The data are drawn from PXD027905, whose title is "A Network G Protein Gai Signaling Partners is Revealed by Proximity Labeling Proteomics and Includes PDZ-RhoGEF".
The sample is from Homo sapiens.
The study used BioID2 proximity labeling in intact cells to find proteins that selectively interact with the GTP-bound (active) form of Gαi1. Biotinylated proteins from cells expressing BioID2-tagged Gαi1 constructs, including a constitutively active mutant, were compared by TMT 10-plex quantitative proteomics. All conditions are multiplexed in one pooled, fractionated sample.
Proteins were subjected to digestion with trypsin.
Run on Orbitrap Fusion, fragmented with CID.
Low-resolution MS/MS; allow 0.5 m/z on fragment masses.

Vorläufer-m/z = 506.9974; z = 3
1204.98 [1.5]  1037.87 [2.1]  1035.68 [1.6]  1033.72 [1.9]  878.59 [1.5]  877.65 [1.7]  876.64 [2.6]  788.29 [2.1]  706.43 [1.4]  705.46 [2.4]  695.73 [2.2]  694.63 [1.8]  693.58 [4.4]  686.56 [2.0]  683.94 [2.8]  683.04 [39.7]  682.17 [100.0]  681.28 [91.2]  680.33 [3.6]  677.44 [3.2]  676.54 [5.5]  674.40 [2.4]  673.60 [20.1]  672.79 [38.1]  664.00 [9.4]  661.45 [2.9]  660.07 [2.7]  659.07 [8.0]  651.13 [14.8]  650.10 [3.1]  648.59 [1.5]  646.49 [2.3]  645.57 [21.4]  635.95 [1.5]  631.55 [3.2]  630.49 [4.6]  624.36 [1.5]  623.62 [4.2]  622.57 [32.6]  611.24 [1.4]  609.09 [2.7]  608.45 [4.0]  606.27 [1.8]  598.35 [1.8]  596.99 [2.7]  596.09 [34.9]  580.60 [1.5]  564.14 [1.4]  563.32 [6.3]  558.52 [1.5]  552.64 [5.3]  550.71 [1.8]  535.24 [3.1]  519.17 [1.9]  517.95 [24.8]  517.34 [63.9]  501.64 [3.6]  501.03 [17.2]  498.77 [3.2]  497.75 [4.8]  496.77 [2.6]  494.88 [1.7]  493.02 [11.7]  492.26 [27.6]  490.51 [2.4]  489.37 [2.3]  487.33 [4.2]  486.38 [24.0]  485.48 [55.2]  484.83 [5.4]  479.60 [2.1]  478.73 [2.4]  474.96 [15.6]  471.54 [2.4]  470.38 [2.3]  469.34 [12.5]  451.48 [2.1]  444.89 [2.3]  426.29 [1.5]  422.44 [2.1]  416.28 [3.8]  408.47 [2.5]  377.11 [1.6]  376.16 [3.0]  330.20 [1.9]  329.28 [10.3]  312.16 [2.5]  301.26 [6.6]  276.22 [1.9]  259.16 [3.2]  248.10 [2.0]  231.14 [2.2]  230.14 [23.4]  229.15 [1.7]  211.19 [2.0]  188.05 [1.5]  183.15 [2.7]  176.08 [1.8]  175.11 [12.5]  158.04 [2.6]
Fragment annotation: y1 175.11, y2-17 259.16, a1 301.26, b1 329.28, b2 416.28, y5(2+) 422.44, y4-17 469.34, y4-17 iso1 470.38, p-18(3+) 501.03, b5(2+) 517.34, y7(2+) 552.64, b3 563.32, b3 iso1 564.14, y8(2+) 596.09, b7(2+) 622.57, b8-18(2+) 664.00, b8(2+) 672.79, b4 676.54, b4 iso1 677.44
Suggested sequence: (tmt)-VSFLK(tmt)PLTR
Match confidence: near certain, 99%
Also possible: -
Modified residues: a TMT 6/10/11-plex tag on the N-terminus and a TMT 6/10/11-plex tag on K5 | Chemical formula: C66[13C]8H125N15[15N]2O16 | Precursor error: +0.3 ppm | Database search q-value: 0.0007 | Source protein: Protein phosphatase 1 regulatory subunit 29 (ELFN2, Q5R3F8) | Location: 728-736 | Protein's organism: Homo sapiens | Measured neutral mass: 1517.970 Da | Order not fixed by the main ion series: P6-L7